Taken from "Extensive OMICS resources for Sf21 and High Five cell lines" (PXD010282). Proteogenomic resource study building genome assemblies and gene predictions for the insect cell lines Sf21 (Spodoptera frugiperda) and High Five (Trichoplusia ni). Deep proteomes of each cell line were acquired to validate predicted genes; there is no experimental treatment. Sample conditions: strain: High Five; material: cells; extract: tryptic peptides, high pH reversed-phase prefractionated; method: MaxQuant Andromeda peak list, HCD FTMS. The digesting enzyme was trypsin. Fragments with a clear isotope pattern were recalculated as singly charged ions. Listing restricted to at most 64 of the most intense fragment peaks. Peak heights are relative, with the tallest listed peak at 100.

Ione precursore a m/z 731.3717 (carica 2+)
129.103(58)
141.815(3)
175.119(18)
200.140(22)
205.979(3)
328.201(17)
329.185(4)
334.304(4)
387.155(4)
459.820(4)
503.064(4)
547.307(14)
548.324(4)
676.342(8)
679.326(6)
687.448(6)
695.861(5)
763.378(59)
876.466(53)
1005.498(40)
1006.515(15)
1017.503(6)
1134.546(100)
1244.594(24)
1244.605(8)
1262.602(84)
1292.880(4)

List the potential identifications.
AKQEELSEMQIR [99%]

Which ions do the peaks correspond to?
175.119 y1 | 547.307 y4 | 676.342 y5 | 763.378 y6 | 876.466 y7 | 1005.498 y8 | 1134.546 y9 | 1262.602 y10 | 695.861 y11²⁺ | 200.140 b2 | 328.201 b3 | 1244.594 y10-H2O | 387.155 internal QEE